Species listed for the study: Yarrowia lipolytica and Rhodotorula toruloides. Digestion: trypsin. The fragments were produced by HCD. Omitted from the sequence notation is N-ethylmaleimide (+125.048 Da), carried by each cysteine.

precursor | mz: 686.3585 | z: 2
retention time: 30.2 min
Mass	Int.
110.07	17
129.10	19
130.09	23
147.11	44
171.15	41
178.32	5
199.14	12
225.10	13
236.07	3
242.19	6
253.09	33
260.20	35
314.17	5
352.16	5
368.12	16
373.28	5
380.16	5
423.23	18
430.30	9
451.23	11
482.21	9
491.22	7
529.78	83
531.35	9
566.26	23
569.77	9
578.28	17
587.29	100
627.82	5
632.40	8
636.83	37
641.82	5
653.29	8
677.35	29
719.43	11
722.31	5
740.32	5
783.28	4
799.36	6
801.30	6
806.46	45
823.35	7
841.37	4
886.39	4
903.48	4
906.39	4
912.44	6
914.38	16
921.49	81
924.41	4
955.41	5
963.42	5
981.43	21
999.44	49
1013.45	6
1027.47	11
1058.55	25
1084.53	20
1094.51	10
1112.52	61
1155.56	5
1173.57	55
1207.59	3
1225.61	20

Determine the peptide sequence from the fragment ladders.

The precursor sits at m/z 686.3585 with charge 2+, so the neutral mass is 1370.702 Da.

Starting from water plus a proton (19.018), the y series reads from the C-terminus:
y1 147.11: +128.09 = K
y2 260.20: +113.09 = L/I
y3 373.28: +113.08 = L/I
y4 430.30: +57.02 = G
y5 531.35: +101.05 = T
y6 632.40: +101.05 = T
y7 719.43: +87.03 = S
y8 806.46: +87.03 = S
y9 921.49: +115.03 = D
y10 1058.55: +137.06 = H
y11 1173.57: +115.02 = D
From the final y ion to the full peptide (MH+): 198.14 = a gap consistent with V + V

Reading the b ions from the N-terminus, with a proton (1.007) as the start:
b2 199.14: +198.13 = a gap consistent with V + V
b3 314.17: +115.03 = D
b4 451.23: +137.06 = H
b5 566.26: +115.03 = D
b6 653.29: +87.03 = S
b7 740.32: +87.03 = S
b8 841.37: +101.05 = T
b10 999.44: +158.07 = a gap that may be A + S, or G + T (this step gives no order)
b11 1112.52: +113.08 = L/I
b12 1225.61: +113.09 = L/I
Between the last b ion and the whole peptide (MH+ - H2O): 128.09 = K

The steps fix <gap 198.13>DHDSSTTGLLK, where a mass stands for residues that they leave open. Each L may be isoleucine.

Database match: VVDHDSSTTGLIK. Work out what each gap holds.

198.13 = VV (calculated 198.137)
Its calculated mass is 1370.704 Da, and the precursor gives 1370.702.

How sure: high
Peak labels: 147.11 -> y1, 260.20 -> y2, 373.28 -> y3, 430.30 -> y4, 531.35 -> y5, 632.40 -> y6, 719.43 -> y7, 806.46 -> y8, 921.49 -> y9, 1058.55 -> y10, 529.78 -> y10^2, 1173.57 -> y11, 587.29 -> y11^2, 636.83 -> y12^2, 199.14 -> b2, 314.17 -> b3, 451.23 -> b4, 566.26 -> b5, 653.29 -> b6, 740.32 -> b7, 841.37 -> b8, 999.44 -> b10, 1112.52 -> b11, 1225.61 -> b12, 129.10 -> y1-H2O, 130.09 -> y1-NH3, 242.19 -> y2-H2O, 903.48 -> y9-H2O, 1155.56 -> y11-H2O, 578.28 -> y11-H2O^2, 627.82 -> y12-H2O^2, 722.31 -> b7-H2O, 823.35 -> b8-H2O, 924.41 -> b9-H2O, 981.43 -> b10-H2O, 491.22 -> b10-H2O^2, 1094.51 -> b11-H2O, 1207.59 -> b12-H2O, 171.15 -> a2, 423.23 -> a4, 1084.53 -> a11, 677.35 -> parent-H2O^2, 225.10 -> internal DH-CO, 253.09 -> internal DH, 352.16 -> internal VDH, 368.12 -> internal DHD, 110.07 -> imm. H